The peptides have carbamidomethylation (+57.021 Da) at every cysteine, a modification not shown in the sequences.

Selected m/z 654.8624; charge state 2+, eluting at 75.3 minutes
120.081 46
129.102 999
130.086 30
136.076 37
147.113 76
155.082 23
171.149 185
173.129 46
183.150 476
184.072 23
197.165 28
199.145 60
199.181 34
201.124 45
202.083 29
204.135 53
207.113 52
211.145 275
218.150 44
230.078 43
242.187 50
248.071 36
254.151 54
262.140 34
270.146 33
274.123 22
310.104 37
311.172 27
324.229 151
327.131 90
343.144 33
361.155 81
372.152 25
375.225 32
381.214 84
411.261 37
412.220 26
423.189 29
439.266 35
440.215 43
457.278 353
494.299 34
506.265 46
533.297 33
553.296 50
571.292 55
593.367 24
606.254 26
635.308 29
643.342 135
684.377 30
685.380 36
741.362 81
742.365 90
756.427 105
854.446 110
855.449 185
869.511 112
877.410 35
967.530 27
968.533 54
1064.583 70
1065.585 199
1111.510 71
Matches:
#1 NDPILIGEPGVGK - 99%
Elemental formula: C58H97N15O19
Monoisotopic mass: 1307.7085 Da
Precursor error: +1.3 ppm
Explained intensity: 44%
Bonds covered: 8 of 12
Neutral mass: 1307.710 Da
Assignments:
y1-H2O	129.10
y5	457.28
internal-PIL	324.23
y7	643.34
y9	869.51
y8	756.43
b3	327.13
y1	147.11
internal-PGV	254.15
y2	204.14
b5	553.30
b4	440.22
b2	230.08
b3-NH3	310.10
y1-NH3	130.09
b4-NH3	423.19
a2	202.08
internal-PGVG	311.17
a4	412.22
Probable co-eluting peptide: IKPILSCIYAK [z=2] - y2 218.15, b2 242.19, y3 381.21, y4 494.30, y6 741.36, y7 854.45, y8 967.53, y9 1064.58

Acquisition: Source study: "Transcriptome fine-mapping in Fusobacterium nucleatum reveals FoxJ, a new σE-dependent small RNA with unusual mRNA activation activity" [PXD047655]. The sample under study is from Fusobacterium nucleatum subsp. nucleatum ATCC 23726. Sample details: strain: ATCC 23726; material: cells; genome: NZ_CP028109.1. The digest was prepared with trypsin. Tandem mass spectra were obtained on Orbitrap Fusion by means of HCD fragmentation.